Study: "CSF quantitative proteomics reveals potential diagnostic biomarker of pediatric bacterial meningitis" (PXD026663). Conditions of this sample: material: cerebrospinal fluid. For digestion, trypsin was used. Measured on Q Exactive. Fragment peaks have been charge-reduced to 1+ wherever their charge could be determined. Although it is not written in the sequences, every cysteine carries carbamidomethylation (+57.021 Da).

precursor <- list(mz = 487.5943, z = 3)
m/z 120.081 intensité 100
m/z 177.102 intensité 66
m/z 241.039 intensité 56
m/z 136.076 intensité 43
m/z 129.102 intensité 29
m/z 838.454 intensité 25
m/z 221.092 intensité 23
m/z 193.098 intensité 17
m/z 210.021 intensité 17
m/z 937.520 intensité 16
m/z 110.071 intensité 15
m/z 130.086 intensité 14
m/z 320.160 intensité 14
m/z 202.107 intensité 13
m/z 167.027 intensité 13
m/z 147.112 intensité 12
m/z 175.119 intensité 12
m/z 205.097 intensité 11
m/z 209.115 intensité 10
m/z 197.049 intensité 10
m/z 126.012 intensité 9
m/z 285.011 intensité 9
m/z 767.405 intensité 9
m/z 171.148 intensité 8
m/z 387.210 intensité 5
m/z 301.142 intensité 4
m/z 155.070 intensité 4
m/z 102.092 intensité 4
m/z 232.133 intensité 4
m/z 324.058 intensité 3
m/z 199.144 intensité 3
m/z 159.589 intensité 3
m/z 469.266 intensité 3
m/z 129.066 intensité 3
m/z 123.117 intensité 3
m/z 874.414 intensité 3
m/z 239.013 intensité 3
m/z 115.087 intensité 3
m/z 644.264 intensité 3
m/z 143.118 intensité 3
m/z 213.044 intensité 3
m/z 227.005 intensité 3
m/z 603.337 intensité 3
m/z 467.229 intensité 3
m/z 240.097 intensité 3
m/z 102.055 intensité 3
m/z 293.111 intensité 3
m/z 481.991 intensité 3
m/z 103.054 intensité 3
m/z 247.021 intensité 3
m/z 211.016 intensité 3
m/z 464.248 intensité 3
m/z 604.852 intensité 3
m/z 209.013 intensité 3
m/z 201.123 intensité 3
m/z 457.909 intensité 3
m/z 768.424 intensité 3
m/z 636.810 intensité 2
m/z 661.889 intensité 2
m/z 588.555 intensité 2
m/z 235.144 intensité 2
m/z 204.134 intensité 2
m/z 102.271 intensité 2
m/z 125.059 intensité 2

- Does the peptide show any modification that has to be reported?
  No modifications to list.

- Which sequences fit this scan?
  GFGYVVAFRPYGK
Confidence in the match: 99%
Lower-ranked matches: none close

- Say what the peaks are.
  120.081 immonium F
129.102 y1-H2O
130.086 y1-NH3
136.076 immonium Y
147.112 y1
171.148 int(VV-CO)
177.102 a2
193.098 int(GY-CO)
199.144 int(VV)
204.134 y2
205.097 b2
221.092 int(GY)
320.160 int(GYV)
464.248 y4
467.229 int(FGYV)
469.266 y8²⁺
838.454 y7
937.520 y8

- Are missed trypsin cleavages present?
  None were missed.

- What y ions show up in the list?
  y1, y2, y4, y7 and y8.